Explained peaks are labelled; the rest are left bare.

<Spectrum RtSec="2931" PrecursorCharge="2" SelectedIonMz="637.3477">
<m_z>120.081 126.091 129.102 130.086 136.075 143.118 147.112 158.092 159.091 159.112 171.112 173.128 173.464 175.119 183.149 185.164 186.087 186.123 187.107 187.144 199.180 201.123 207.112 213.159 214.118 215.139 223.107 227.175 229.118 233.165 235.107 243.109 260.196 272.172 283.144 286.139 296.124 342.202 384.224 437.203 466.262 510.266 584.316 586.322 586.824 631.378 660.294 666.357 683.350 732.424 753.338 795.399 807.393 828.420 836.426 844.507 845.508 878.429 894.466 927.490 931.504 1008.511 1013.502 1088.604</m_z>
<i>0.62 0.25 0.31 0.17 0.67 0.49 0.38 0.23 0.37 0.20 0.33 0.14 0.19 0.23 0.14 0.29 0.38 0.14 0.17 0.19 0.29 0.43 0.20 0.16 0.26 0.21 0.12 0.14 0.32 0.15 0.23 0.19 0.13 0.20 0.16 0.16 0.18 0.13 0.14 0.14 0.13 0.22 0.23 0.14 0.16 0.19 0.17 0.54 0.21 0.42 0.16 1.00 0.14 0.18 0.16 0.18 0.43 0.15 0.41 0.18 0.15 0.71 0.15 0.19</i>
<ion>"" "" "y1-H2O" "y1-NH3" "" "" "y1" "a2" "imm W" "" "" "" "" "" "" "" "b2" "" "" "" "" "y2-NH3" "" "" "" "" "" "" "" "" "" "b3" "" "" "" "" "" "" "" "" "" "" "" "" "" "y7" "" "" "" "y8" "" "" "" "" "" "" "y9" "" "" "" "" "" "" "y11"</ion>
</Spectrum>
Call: NAGWLTGATALAK
Match probability: 99%
Alternatives: none
PTMs: none; Molecular formula: C57H92N16O17; Theoretical neutral mass: 1272.6826 Da; Precursor mass error: -1.4 ppm; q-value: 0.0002; Observed mass: 1272.681 Da; Residues whose order the peaks leave open: N1-A2, G7-A12

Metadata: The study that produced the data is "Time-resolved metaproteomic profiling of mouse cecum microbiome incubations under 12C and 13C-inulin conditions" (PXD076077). Proteolytic enzyme: trypsin. Acquired on Orbitrap Fusion with HCD.